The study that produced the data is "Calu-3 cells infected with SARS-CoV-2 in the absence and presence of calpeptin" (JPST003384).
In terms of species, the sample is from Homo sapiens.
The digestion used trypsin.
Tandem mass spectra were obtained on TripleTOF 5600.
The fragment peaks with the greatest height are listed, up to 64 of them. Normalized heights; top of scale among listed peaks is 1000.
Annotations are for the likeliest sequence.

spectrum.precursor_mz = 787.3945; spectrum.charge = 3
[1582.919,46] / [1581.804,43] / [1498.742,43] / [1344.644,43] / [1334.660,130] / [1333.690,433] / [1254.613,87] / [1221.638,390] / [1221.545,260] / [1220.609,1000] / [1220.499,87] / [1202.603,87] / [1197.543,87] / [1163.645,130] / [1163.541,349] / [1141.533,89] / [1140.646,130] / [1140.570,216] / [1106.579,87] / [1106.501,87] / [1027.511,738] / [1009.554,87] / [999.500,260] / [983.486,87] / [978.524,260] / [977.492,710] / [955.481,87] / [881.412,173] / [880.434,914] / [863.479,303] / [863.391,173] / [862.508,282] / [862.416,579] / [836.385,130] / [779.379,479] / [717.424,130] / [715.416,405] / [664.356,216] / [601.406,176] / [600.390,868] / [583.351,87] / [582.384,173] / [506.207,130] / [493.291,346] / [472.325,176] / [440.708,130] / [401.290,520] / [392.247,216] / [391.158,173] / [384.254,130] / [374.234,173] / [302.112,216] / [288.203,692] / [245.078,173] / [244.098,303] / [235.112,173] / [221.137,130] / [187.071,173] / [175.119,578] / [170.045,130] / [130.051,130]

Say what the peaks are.
y1 175.119
y2 288.203
y3 401.290
y4 472.325
y5 600.390
y6 715.416
y8 977.492
y11 1220.609
y12 1333.690
y14 1581.804
b1 392.247
b2 493.291
b4 664.356
b5 779.379
b6 880.434
b7 1027.511
b8 1140.570
b10 1254.613
y3-17 384.254
y5-17 583.351
y11-18 1202.603
b6-18 862.416
b6-17 863.391
a7 999.500
GE internal 187.071
ED internal 245.078

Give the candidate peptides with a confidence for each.
(itraq8)-STNGDTFLGGEDFDQALLR
Probability: 99%

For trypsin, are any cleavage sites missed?
None were missed.